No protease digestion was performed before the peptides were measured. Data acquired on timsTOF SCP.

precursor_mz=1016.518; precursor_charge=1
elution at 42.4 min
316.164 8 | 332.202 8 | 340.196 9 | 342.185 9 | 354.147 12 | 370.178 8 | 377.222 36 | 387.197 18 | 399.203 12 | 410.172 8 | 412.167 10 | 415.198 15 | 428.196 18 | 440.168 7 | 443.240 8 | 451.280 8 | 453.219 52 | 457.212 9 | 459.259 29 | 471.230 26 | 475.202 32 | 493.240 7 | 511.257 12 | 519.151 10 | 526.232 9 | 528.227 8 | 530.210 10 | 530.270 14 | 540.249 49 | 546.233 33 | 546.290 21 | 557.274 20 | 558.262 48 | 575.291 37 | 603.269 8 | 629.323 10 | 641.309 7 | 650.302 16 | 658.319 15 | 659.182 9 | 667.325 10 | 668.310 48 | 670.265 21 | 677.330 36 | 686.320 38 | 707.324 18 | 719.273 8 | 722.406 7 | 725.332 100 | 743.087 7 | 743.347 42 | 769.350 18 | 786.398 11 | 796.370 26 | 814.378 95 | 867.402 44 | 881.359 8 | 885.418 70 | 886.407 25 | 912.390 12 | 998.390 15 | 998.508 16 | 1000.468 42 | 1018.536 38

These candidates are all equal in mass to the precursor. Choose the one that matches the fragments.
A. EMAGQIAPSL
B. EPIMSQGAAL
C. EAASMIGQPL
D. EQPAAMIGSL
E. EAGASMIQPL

B, sequence EPIMSQGAAL. b and y ions that find a matching peak: 1 for A, 9 for B, 2 for C, 1 for D and 1 for E.

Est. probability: 99%
Peak labels: 342.185 [PIM internal], 443.240 [a4], 459.259 [y5], 471.230 [b4], 530.270 [a5], 540.249 [b5-H2O], 546.290 [y6], 557.274 [PIMSQ internal], 558.262 [b5], 658.319 [a6], 668.310 [b6-H2O], 677.330 [y7], 686.320 [b6], 725.332 [b7-H2O], 743.347 [b7], 796.370 [b8-H2O], 814.378 [b8], 867.402 [b9-H2O], 885.418 [b9], 886.407 [b9 13C], 998.508 [precursor-H2O]